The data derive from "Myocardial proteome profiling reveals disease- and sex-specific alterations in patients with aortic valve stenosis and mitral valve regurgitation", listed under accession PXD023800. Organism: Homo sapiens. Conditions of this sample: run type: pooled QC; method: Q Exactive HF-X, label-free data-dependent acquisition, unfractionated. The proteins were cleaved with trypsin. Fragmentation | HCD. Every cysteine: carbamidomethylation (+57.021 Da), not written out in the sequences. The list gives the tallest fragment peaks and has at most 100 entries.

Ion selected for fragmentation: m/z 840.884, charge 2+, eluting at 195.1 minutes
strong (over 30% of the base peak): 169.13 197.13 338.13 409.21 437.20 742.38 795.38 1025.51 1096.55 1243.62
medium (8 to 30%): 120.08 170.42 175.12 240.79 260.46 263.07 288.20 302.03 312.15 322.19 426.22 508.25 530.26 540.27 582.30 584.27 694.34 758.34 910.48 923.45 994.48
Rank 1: (-17.03)-QSLLDM(+15.99)AQTWGEFR
Assignment confidence: highly likely
Modified residues: cyclisation to pyroglutamate on the N-terminus and oxidation on M6; Calculated monoisotopic mass: 1679.7614 Da; Explained intensity: 25%; Bonds covered: 9 of 13; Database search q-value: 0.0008; Precursor neutral mass: 1679.753 Da; Stretches of unproven order: Q1-L3, L4-D5, G11-E12
Assignments: 120.08 imm. F, 175.12 y1, 312.15 b3, 322.19 y2, 508.25 y4, 540.27 b5, 694.34 y5, 758.34 b7, 795.38 y6, 923.45 y7, 994.48 y8